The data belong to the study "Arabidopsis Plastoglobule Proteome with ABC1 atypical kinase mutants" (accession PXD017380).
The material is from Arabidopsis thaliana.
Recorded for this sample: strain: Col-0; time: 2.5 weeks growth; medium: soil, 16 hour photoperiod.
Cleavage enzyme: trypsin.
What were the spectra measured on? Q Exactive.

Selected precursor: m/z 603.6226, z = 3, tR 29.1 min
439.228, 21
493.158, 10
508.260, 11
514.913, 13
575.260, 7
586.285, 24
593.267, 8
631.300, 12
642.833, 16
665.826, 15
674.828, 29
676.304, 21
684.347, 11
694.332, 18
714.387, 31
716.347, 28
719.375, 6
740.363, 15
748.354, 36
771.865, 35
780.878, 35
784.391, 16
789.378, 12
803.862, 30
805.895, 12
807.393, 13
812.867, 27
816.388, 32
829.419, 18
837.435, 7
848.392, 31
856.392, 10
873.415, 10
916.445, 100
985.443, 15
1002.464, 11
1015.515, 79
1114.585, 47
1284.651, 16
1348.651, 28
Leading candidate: LAEM[Oxidation]SM[Oxidation]VVSDKFYEK
Confidence: very high, 99%
Monoisotopic mass: 1807.8372 Da; Matched intensity: 65%; Backbone bonds with an ion: 10 of 14; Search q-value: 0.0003; Neutral mass: 1807.846 Da; Residues whose order the peaks leave open: S5-M6, F12-K15
Assigned peaks:
439.228, 21 ?
493.158, 10 ?
508.260, 11 y8²⁺
514.913, 13 ?
575.260, 7 ?
586.285, 24 y4
593.267, 8 ?
631.300, 12 ?
642.833, 16 y11-CH4SO²⁺
665.826, 15 y11-H2O²⁺
674.828, 29 y11²⁺
676.304, 21 ?
684.347, 11 ?
694.332, 18 ?
714.387, 31 y5
716.347, 28 y12-CH4SO²⁺
719.375, 6 ?
740.363, 15 ?
748.354, 36 y12²⁺
771.865, 35 ?
780.878, 35 ?
784.391, 16 ?
789.378, 12 ?
803.862, 30 y13-H2O²⁺
805.895, 12 ?
807.393, 13 ?
812.867, 27 y13²⁺
816.388, 32 y14-CH4SO²⁺
829.419, 18 y6
837.435, 7 ?
848.392, 31 y14²⁺
856.392, 10 ?
873.415, 10 ?
916.445, 100 y7
985.443, 15 ?
1002.464, 11 ?
1015.515, 79 y8
1114.585, 47 y9
1284.651, 16 y11-CH4SO
1348.651, 28 y11